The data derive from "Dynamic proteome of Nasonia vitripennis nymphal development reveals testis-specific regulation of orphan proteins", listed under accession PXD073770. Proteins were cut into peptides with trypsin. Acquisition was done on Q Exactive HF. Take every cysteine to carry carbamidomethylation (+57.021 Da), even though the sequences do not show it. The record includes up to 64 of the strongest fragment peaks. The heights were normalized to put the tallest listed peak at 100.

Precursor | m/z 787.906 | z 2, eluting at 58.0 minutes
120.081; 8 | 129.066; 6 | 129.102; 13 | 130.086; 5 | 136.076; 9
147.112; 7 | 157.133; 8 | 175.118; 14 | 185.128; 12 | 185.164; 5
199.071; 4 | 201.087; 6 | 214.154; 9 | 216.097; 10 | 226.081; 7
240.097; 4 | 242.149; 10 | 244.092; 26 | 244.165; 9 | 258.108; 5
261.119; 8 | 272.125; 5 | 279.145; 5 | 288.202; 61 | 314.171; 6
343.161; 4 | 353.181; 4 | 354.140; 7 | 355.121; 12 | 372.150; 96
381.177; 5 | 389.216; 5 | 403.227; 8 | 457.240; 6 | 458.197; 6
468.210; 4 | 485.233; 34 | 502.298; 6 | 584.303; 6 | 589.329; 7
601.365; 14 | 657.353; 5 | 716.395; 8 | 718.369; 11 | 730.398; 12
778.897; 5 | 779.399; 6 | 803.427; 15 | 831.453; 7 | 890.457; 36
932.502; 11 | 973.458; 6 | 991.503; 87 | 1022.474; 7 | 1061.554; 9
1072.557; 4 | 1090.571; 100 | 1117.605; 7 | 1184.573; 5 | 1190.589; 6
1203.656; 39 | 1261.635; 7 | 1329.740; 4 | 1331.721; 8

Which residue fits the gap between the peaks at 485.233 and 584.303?
Here the gap is 99.070, a match for valine (V) with its residue mass of 99.068.

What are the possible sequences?
- NEQIVTSSDVVDLR (near certain)

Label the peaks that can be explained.
175.118 y1, 214.154 internal QI-CO, 216.097 a2, 226.081 b2-H2O, 240.097 internal EQ-H2O, 242.149 internal QI, 244.092 b2, 258.108 internal EQ, 288.202 y2, 314.171 internal DVV, 354.140 b3-H2O, 355.121 b3-NH3, 372.150 b3, 403.227 y3, 457.240 a4, 468.210 b4-NH3, 485.233 b4, 502.298 y4, 584.303 b5, 601.365 y5, 657.353 y12-H2O(2+), 716.395 y6, 778.897 parent-H2O(2+), 779.399 parent-H2O(2+) iso1, 803.427 y7, 890.457 y8, 991.503 y9, 1072.557 y10-H2O, 1090.571 y10, 1203.656 y11, 1331.721 y12

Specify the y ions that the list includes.
y1, y2, y3, y4, y5, y6, y7, y8, y9, y10, y11 and y12.

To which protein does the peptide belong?
non-specific serine/threonine protein kinase (A0A7M7T6N7), residues 9184 to 9197; the same sequence is also encoded elsewhere (other genes: 9).

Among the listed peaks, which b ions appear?
b2, b3, b4 and b5.

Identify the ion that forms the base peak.
Ion y10 is the peak at m/z 1090.571: the last 10 residues (VTSSDVVDLR), charge 1+.